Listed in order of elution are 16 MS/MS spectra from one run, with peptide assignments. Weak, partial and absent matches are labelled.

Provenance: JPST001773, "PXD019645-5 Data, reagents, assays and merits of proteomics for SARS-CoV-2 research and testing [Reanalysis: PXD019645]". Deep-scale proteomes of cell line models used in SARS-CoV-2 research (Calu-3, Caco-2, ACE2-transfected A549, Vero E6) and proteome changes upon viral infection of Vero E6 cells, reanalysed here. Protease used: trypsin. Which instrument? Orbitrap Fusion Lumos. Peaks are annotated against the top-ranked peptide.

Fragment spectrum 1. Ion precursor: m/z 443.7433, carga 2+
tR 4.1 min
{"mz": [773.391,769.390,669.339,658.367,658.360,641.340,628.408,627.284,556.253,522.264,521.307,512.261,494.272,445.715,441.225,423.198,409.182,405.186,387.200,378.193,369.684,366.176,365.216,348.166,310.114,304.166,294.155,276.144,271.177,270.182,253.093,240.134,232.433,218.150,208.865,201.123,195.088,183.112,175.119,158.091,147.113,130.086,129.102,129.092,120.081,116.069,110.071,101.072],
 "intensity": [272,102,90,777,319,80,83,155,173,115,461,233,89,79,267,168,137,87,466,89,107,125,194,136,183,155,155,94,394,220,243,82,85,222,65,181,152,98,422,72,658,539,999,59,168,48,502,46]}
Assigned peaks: 110.07 imm(H), 120.08 imm(F), 129.10 y1-H2O, 130.09 y1-NH3, 147.11 y1, 195.09 HG internal, 201.12 a2, 218.15 y2, 253.09 DH internal, 294.16 HGV internal, 304.17 GVF internal, 310.11 DHG internal, 348.17 b3-H2O, 365.22 y3, 366.18 b3, 378.19 y7-H2O++, 387.20 y7++, 405.19 b4-H2O, 409.18 DHGV internal, 423.20 b4, 441.23 HGVF internal, 494.27 a5, 521.31 y5, 522.26 b5, 641.34 y6-NH3, 658.37 y6, 669.34 b6, 773.39 y7
Ranked matches: {"IDHGVFAK": "secure"}
Bonds covered: 7 of 7
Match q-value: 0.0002
Neutral mass: 885.472 Da

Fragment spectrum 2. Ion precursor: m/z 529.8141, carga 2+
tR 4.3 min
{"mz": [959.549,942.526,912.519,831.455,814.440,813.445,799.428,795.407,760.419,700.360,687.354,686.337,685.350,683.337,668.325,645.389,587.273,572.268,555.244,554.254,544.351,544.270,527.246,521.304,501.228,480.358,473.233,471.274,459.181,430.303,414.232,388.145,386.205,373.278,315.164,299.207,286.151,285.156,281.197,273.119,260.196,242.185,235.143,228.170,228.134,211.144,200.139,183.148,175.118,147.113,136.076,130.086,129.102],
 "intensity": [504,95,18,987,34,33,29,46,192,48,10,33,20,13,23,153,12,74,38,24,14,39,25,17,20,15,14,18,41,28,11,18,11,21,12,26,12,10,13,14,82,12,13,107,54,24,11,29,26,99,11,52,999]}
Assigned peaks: 129.10 y1-H2O, 130.09 y1-NH3, 147.11 y1, 200.14 KA internal, 211.14 b2-NH3, 228.17 b2, 242.19 y2-H2O, 260.20 y2, 273.12 TNG internal, 281.20 b3-H2O, 285.16 NGI internal, 299.21 b3, 315.16 b6++, 373.28 y3, 386.21 TNGI internal, 388.15 DTNG internal, 414.23 b4, 430.30 y4, 471.27 y9-H2O++, 521.30 precursor-NH3++, 544.35 y5, 645.39 y6, 668.33 b7-H2O, 686.34 b7, 760.42 y7, 799.43 b8, 813.45 y8-H2O, 814.44 y8-NH3, 831.46 y8, 912.52 b9, 942.53 y9-NH3, 959.55 y9
Ranked matches: {"VKADTNGIIK": "secure"}
Bonds covered: 9 of 9
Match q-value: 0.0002
Neutral mass: 1057.614 Da

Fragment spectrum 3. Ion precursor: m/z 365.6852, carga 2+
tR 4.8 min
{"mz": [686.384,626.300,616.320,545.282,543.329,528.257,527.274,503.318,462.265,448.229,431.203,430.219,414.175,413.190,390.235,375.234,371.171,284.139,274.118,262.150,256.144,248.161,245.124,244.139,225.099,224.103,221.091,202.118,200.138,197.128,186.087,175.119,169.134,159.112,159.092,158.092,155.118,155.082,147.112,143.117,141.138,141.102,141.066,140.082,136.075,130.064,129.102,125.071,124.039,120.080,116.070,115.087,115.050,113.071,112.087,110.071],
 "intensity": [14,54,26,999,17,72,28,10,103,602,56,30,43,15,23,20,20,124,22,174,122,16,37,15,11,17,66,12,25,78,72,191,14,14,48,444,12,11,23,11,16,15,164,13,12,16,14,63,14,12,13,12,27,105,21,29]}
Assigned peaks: -
Ranked matches: unknown
Neutral mass: 729.356 Da

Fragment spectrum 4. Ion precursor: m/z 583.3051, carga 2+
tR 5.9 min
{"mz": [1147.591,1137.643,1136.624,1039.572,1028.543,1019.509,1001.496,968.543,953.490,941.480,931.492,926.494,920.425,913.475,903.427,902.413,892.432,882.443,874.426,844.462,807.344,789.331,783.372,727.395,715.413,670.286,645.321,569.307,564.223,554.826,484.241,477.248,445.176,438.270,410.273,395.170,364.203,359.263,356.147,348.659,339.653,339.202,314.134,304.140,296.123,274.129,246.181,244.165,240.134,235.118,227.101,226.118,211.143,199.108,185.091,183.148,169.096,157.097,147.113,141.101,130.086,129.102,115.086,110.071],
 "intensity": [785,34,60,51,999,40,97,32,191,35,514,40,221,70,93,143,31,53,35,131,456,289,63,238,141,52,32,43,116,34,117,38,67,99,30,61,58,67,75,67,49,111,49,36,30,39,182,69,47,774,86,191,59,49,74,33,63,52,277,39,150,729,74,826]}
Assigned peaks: 110.07 imm(H), 129.10 y1-H2O, 130.09 y1-NH3, 147.11 y1, 157.10 PS-CO internal, 185.09 PS internal, 226.12 PQ internal, 235.12 b2, 246.18 y2, 296.12 PSE-H2O internal, 304.14 b3-H2O, 314.13 PSE internal, 339.20 PQL internal, 359.26 y3, 395.17 b7-H2O++, 438.27 PQLV internal, 445.18 PSEM internal, 564.22 b5-H2O, 670.29 PSEMPQ internal, 715.41 y6, 789.33 b7-H2O, 807.34 b7, 844.46 y7, 892.43 a8, 902.41 b8-H2O, 913.48 y8-H2O, 920.43 b8, 931.49 y8, 1001.50 b9-H2O, 1019.51 b9, 1028.54 y9
Ranked matches: {"HPSEMPQLVK": "secure"}
Bonds covered: 7 of 9
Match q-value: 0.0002
Neutral mass: 1164.596 Da

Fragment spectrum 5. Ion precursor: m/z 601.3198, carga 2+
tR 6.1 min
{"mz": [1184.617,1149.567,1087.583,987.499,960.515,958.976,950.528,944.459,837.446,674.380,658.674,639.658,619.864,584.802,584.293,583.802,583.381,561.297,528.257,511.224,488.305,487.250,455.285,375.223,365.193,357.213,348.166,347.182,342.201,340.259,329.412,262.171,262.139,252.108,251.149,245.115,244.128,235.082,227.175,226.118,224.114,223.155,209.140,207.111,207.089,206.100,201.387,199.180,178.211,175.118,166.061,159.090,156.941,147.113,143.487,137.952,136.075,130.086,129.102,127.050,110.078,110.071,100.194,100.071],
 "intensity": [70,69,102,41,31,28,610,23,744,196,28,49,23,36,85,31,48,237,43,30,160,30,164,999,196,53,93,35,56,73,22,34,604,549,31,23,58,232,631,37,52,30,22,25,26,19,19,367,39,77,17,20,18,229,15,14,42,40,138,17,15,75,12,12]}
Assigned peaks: 110.07 imm(H), 136.08 imm(Y), 175.12 y1, 223.16 HL-CO internal, 224.11 a2, 235.08 b2-NH3, 251.15 HL internal, 252.11 b2, 347.18 b3-H2O, 348.17 b3-NH3, 365.19 b3, 487.25 y4-NH3, 511.22 b4-NH3, 528.26 b4, 561.30 y5, 674.38 y6, 837.45 y7, 950.53 y8, 1087.58 y9
Ranked matches: {"NHLYLGETVR": "secure"}
Bonds covered: 6 of 9
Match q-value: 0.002
Neutral mass: 1200.625 Da

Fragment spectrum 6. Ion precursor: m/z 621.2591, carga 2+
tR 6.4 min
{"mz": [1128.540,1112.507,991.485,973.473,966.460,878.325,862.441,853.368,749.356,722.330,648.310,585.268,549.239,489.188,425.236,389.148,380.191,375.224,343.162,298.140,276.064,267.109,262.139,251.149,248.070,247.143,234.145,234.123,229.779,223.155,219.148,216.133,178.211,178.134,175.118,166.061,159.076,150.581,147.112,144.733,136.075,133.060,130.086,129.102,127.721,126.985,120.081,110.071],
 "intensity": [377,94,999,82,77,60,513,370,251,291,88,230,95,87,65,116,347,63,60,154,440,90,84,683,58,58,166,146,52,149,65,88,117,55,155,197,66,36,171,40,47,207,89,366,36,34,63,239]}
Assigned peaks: 110.07 imm(H), 129.10 y1-H2O, 130.09 y1-NH3, 136.08 imm(Y), 147.11 y1, 216.13 y2-H2O, 234.15 y2, 248.07 a2, 276.06 b2, 389.15 b3, 489.19 MHGY internal, 585.27 y5, 722.33 y6, 853.37 y7, 966.46 y8
Ranked matches: {"DC[+57.0215]IMHGYMSK": "secure"}
Bonds covered: 6 of 9
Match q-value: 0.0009
Neutral mass: 1240.504 Da

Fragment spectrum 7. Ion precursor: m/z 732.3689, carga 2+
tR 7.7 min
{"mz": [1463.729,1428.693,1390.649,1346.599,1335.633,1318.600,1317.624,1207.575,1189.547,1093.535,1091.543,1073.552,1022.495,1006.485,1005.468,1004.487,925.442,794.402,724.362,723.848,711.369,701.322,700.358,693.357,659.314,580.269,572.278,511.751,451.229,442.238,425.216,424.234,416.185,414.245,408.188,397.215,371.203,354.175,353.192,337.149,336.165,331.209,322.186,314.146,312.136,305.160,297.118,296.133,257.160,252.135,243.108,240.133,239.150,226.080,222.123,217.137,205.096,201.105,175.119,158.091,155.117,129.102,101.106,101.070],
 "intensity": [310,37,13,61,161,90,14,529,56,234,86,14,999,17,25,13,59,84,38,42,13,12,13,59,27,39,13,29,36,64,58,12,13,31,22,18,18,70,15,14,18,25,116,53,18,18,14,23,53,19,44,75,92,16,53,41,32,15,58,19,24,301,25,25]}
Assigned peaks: 101.07 imm(Q), 101.11 a1, 158.09 y1-NH3, 175.12 y1, 239.15 b2-H2O, 240.13 b2-NH3, 243.11 QN internal, 257.16 b2, 305.16 y2-NH3, 314.15 QNA internal, 322.19 y2, 353.19 b3-H2O, 354.18 b3-NH3, 371.20 b3, 414.25 a4, 425.22 b4-NH3, 442.24 b4, 451.23 y3, 511.75 y8++, 572.28 PMTLE internal, 580.27 y4, 659.31 y11-H2O++, 693.36 y5, 723.85 precursor-NH3++, 794.40 y6, 925.44 y7, 1004.49 y8-H2O, 1005.47 y8-NH3, 1022.50 y8, 1093.54 y9, 1207.58 y10, 1317.62 y11-H2O, 1318.60 y11-NH3, 1335.63 y11, 1463.73 precursor
Ranked matches: {"KQNAPMTLEEFR": "secure"}
Bonds covered: 11 of 11
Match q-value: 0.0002
Neutral mass: 1462.723 Da

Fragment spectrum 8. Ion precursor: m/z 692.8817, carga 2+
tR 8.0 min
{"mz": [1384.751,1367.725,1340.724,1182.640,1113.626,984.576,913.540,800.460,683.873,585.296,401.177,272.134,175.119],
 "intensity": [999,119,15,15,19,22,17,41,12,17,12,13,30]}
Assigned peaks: 175.12 y1, 272.13 b2, 401.18 b3, 585.30 b5, 683.87 precursor-H2O++, 800.46 y7, 913.54 y8, 984.58 y9, 1113.63 y10, 1384.75 precursor
Ranked matches: {"RDEALPSLTQVR": "probable"}
Bonds covered: 5 of 11
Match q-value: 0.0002
Neutral mass: 1383.749 Da

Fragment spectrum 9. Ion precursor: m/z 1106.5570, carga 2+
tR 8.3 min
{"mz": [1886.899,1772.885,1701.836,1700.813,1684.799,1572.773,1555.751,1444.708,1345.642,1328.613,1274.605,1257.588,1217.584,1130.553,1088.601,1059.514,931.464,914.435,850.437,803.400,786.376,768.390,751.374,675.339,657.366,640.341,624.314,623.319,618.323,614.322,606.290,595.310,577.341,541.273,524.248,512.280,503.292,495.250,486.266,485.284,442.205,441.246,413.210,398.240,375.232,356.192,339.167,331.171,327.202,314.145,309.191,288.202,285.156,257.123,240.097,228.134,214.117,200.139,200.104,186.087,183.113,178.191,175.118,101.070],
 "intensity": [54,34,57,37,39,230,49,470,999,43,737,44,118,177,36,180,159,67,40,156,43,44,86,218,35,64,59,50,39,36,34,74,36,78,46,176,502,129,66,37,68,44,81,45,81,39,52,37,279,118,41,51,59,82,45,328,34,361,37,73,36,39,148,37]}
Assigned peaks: 101.07 imm(Q), 175.12 y1, 186.09 NA internal, 200.10 AQ internal, 200.14 a2, 214.12 VN internal, 228.13 b2, 257.12 QQ internal, 285.16 VNA internal, 288.20 y2, 309.19 b3-H2O, 314.15 NAQ internal, 327.20 b3, 356.19 QQV internal, 375.23 y3, 398.24 LVNA internal, 413.21 VNAQ internal, 441.25 b4, 442.21 NAQQ internal, 485.28 y4-H2O, 486.27 y4-NH3, 495.25 b5-NH3, 503.29 y4, 512.28 b5, 618.32 y5, 640.34 b6, 675.34 y6, 751.37 b7-NH3, 768.39 b7, 786.38 y7-NH3, 803.40 y7, 850.44 b8-NH3, 914.44 y8-NH3, 931.46 y8, 1059.51 y9, 1130.55 y10, 1217.58 y11, 1257.59 y12-NH3, 1274.61 y12, 1328.61 y13-NH3, 1345.64 y13, 1444.71 y14, 1555.75 y15-NH3, 1572.77 y15, 1700.81 y16
Ranked matches: {"NLVNAQQVAGSAQQQGDQSIR": "secure"}
Bonds covered: 19 of 20
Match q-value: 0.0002
Neutral mass: 2211.099 Da

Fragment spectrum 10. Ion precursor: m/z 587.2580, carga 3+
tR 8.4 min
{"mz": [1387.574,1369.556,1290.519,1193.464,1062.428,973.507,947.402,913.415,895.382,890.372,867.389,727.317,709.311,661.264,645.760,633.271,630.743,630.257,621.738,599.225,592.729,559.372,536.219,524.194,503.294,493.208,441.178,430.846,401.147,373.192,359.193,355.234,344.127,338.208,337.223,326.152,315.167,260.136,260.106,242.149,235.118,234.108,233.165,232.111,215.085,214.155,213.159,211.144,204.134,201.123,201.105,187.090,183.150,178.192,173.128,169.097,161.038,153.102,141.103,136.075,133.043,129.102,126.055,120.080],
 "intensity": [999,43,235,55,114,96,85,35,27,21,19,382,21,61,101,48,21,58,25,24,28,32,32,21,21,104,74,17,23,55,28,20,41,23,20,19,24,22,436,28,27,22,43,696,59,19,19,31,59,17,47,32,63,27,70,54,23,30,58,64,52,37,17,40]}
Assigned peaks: 129.10 y1-H2O, 133.04 a1, 136.08 imm(Y), 183.15 LP-CO internal, 204.13 y2, 211.14 LP internal, 213.16 VL internal, 232.11 a2, 235.12 PH internal, 260.11 b2, 315.17 y3-H2O, 326.15 PPM internal, 344.13 PMD internal, 373.19 b3, 401.15 PMDG internal, 441.18 PPMD internal, 493.21 y4, 524.19 PHC[+57.0215]E internal, 645.76 y11++, 661.26 PPMDGY internal, 709.31 y6-H2O, 727.32 y6, 890.37 y7, 947.40 y8, 1062.43 y9, 1193.46 y10, 1290.52 y11, 1369.56 y12-H2O, 1387.57 y12
Ranked matches: {"C[+57.0215]VLPPMDGYPHC[+57.0215]EGK": "secure"}
Bonds covered: 10 of 14
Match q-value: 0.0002
Neutral mass: 1758.752 Da

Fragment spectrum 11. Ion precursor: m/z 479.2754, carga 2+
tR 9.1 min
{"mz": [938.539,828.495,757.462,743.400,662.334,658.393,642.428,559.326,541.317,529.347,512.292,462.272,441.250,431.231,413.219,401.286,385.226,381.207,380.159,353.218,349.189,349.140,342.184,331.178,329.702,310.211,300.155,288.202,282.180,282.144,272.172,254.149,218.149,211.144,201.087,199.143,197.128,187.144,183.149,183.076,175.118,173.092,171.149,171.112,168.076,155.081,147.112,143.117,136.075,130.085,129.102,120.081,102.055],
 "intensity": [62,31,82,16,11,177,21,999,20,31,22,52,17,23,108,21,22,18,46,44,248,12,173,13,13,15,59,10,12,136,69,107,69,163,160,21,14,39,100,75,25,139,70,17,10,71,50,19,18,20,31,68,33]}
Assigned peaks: 102.06 a1, 129.10 y1-H2O, 130.09 y1-NH3, 143.12 AV-CO internal, 147.11 y1, 171.11 AV internal, 171.15 VV-CO internal, 173.09 a2, 183.08 b2-H2O, 183.15 PI-CO internal, 197.13 VP internal, 199.14 VV internal, 201.09 b2, 211.14 PI internal, 218.15 y2, 282.14 b3-H2O, 300.16 b3, 310.21 VPI internal, 329.70 y6++, 331.18 y3-H2O, 342.18 PIM internal, 349.19 y3, 413.22 PIMA internal, 441.25 VPIM internal, 462.27 y4, 559.33 y5, 658.39 y6, 757.46 y7, 828.50 y8
Ranked matches: {"EAVVPIMAK": "secure"}
Bonds covered: 8 of 8
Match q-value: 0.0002
Neutral mass: 956.536 Da

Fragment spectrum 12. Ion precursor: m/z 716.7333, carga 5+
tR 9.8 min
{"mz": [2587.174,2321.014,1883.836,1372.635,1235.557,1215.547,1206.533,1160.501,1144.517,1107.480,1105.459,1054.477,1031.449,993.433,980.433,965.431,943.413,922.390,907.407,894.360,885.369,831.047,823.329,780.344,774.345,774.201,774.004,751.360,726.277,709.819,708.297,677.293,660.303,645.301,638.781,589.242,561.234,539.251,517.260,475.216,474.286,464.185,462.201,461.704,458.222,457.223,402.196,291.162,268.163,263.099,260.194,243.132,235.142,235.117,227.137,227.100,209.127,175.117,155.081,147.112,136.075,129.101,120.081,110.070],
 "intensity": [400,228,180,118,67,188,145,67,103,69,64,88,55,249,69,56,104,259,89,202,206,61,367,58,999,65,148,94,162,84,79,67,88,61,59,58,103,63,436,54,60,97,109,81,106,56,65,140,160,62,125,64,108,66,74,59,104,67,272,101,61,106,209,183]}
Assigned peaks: 110.07 imm(H), 120.08 imm(F), 129.10 y1-H2O, 147.11 y1, 155.08 GP internal, 227.10 PE internal, 235.12 PH internal, 243.13 LE internal, 263.10 DF internal, 268.16 PGL internal, 291.16 y3, 402.20 y4-H2O, 461.70 b9++, 517.26 y5, 561.23 PHGPGD internal, 660.30 b7, 677.29 y6, 774.00 y21+++, 774.35 y7, 780.34 b16++, 885.37 y8-NH3, 922.39 b9, 965.43 a10, 993.43 b10, 1031.45 y9, 1054.48 y19++, 1144.52 y10, 1160.50 y21++, 1215.55 y11, 1883.84 y17, 2587.17 y24
Ranked matches: {"VPHGPGDFDAPGLPDSHAGQQFHALEQPC[+57.0215]PEGSK": "probable"}
Bonds covered: 15 of 33
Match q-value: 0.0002
Neutral mass: 3578.630 Da

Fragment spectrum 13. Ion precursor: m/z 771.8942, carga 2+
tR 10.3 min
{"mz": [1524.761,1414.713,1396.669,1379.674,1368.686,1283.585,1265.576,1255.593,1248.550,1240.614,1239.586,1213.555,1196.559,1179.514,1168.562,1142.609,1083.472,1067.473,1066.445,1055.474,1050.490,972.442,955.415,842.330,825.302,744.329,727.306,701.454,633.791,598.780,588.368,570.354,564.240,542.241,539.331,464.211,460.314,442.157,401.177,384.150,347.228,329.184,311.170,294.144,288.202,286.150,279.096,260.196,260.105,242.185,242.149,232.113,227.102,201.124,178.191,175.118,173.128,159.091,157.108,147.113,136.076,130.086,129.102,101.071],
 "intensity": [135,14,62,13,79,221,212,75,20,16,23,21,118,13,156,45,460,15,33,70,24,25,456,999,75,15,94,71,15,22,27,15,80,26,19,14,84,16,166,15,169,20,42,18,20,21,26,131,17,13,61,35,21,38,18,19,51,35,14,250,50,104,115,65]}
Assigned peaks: 101.07 imm(Q), 129.10 y1-H2O, 130.09 y1-NH3, 136.08 imm(Y), 147.11 y1, 173.13 LS-CO internal, 201.12 LS internal, 242.15 IQ internal, 242.19 y2-H2O, 260.20 y2, 279.10 DY internal, 286.15 b2, 311.17 QLS-H2O internal, 329.18 QLS internal, 347.23 y3, 384.15 b3-NH3, 401.18 b3, 442.16 DYY internal, 460.31 y4, 542.24 b8++, 564.24 b4, 570.35 y5-H2O, 588.37 y5, 598.78 b9++, 701.45 y6, 727.31 b5, 825.30 b6-NH3, 842.33 b6, 955.42 b7, 1055.47 a8, 1066.45 b8-NH3, 1083.47 b8, 1142.61 y9, 1168.56 a9, 1196.56 b9, 1240.61 y10-NH3, 1255.59 a10, 1265.58 b10-H2O, 1283.59 b10, 1368.69 a11, 1396.67 b11
Ranked matches: {"REDYYDIQLSIK": "secure"}
Bonds covered: 10 of 11
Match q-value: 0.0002
Neutral mass: 1541.774 Da

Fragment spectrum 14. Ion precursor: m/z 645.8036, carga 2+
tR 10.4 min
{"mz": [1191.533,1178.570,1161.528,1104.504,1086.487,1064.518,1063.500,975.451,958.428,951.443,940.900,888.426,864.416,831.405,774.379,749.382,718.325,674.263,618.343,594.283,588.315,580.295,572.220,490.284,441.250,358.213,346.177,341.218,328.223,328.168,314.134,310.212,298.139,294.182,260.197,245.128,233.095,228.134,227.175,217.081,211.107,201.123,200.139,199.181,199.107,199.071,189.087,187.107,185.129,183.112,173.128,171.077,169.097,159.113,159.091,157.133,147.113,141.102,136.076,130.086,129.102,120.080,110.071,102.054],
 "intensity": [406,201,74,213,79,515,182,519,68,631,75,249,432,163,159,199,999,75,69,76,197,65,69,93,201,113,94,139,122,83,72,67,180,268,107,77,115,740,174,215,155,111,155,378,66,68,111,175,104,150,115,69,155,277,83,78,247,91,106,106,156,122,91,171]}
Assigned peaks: 102.05 imm(E), 120.08 imm(F), 129.10 y1-H2O, 130.09 y1-NH3, 147.11 y1, 159.11 a2, 169.10 b2-H2O, 187.11 b2, 294.18 y2, 298.14 b3-H2O, 441.25 y3, 588.32 y4, 774.38 y6, 888.43 y7, 958.43 y8-NH3, 975.45 y8, 1086.49 y9-H2O, 1104.50 y9, 1191.53 y10
Ranked matches: {"VSESNGEFFFK": "secure"}
Bonds covered: 9 of 10
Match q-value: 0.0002
Neutral mass: 1289.593 Da

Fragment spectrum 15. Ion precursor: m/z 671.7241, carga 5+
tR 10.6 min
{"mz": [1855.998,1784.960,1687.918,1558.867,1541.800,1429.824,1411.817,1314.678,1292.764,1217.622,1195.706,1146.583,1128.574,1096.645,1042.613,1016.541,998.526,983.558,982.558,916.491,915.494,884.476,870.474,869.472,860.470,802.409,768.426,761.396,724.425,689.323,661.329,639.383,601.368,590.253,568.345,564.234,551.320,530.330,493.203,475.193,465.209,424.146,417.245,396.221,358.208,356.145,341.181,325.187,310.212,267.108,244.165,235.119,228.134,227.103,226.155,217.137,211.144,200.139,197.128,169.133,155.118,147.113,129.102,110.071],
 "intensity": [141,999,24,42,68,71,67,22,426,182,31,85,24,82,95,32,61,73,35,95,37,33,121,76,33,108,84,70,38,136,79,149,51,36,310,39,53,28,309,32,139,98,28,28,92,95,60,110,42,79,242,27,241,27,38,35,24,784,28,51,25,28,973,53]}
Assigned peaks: -
Ranked matches: not identified
Neutral mass: 3353.584 Da

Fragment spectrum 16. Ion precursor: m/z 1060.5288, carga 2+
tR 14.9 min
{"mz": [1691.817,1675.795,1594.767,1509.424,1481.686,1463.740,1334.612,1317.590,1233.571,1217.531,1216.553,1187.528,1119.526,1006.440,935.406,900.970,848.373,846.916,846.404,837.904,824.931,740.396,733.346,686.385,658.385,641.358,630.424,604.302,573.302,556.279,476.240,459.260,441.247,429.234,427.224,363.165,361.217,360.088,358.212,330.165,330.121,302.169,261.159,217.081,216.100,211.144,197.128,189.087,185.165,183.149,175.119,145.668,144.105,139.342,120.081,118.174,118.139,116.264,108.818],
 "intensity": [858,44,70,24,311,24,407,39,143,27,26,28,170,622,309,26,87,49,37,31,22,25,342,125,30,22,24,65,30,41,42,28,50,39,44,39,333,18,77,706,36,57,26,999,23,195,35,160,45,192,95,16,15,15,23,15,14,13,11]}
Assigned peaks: 120.08 imm(F), 175.12 y1, 183.15 PL-CO internal, 189.09 a2, 197.13 VP internal, 211.14 PL internal, 217.08 b2, 261.16 LF internal, 302.17 a3, 330.17 b3, 358.21 PLF internal, 361.22 y3, 363.17 FTN internal, 429.23 b4, 459.26 PLFT internal, 476.24 y4, 573.30 PLFTN internal, 604.30 y5, 686.39 PLFTNL internal, 733.35 y6, 837.90 y15-NH3++, 846.40 y15++, 848.37 y7, 935.41 y8, 1006.44 y9, 1119.53 y10, 1216.55 y11-NH3, 1233.57 y11, 1317.59 y12-NH3, 1334.61 y12, 1481.69 y13, 1594.77 y14, 1691.82 y15
Ranked matches: {"SEIVPLFTNLASDEQDSVR": "secure"}
Bonds covered: 16 of 18
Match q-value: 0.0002
Neutral mass: 2119.043 Da